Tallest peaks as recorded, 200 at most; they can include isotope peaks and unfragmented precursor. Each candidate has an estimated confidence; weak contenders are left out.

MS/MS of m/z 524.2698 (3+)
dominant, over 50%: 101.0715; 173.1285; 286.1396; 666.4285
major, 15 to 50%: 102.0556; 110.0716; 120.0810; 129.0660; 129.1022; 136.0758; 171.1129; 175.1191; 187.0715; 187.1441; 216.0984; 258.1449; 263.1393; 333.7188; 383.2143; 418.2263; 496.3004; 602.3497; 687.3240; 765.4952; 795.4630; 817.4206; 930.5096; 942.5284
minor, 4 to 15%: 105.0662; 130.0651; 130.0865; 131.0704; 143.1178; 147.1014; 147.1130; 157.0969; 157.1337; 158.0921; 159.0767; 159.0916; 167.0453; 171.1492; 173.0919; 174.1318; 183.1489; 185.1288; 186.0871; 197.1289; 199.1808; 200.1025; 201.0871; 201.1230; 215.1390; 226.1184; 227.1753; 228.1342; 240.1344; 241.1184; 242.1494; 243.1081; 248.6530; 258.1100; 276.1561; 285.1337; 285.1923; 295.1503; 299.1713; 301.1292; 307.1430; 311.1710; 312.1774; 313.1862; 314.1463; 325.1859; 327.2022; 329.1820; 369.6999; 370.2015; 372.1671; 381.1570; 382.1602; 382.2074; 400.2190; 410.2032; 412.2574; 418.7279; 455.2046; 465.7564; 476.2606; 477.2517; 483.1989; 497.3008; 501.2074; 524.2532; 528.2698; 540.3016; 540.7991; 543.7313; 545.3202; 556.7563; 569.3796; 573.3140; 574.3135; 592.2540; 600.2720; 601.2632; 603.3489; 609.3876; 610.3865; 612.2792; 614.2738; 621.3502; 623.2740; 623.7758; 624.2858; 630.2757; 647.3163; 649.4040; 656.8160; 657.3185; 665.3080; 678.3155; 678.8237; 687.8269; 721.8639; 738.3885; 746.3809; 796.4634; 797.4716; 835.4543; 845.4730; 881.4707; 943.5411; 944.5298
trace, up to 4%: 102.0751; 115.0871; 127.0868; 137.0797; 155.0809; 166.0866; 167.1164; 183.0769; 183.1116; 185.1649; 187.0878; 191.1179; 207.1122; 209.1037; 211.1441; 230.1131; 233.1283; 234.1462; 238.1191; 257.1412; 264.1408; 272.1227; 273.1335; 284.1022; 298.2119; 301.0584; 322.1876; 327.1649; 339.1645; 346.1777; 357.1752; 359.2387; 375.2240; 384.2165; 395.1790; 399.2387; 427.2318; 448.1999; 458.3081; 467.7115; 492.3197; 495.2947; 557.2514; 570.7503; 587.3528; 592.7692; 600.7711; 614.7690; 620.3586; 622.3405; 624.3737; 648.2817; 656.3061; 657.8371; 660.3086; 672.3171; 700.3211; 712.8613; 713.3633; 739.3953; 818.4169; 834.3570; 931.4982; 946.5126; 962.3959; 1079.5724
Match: GAEAYHFWLLAHR - 0.99
Modified residues: none
Formula: C75H103N21O17
Precursor mass error: +2.2 ppm
Bonds covered: 10 of 12
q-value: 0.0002
Taxon: Chlamydomonas reinhardtii
Peaks accounted for:
101.0715	a2
102.0556	immonium E
102.0751	a2 isotope
110.0716	immonium H
120.0810	immonium F
129.0660	b2
136.0758	immonium Y
137.0797	immonium Y isotope
158.0921	y1-NH3
159.0916	immonium W
175.1191	y1
230.1131	a3
248.6530	y4++
258.1100	b3
272.1227	int. AEA
295.1503	y2-NH3
298.2119	int. LLA
312.1774	y2
322.1876	int. LAH
372.1671	int. AYH
383.2143	y3
384.2165	y3 isotope
448.1999	int. YHF
496.3004	y4
497.3008	y4 isotope
501.2074	int. EAYH
540.3016	y8++
540.7991	y8++ isotope
609.3876	y5
610.3865	y5 isotope
712.8613	y11-H2O++
713.3633	y11-H2O++ isotope
721.8639	y11++
795.4630	y6
796.4634	y6 isotope
797.4716	y6 2nd isotope
942.5284	y7

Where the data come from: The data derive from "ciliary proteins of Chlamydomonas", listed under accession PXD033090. The sample was prepared from Chlamydomonas reinhardtii. Experimental condition: strain: 21gr (CC-1690, mt+); genotype: wild type; material: cilia. Protein cleavage by trypsin. The spectra come from Q Exactive HF, and fragmentation was by HCD.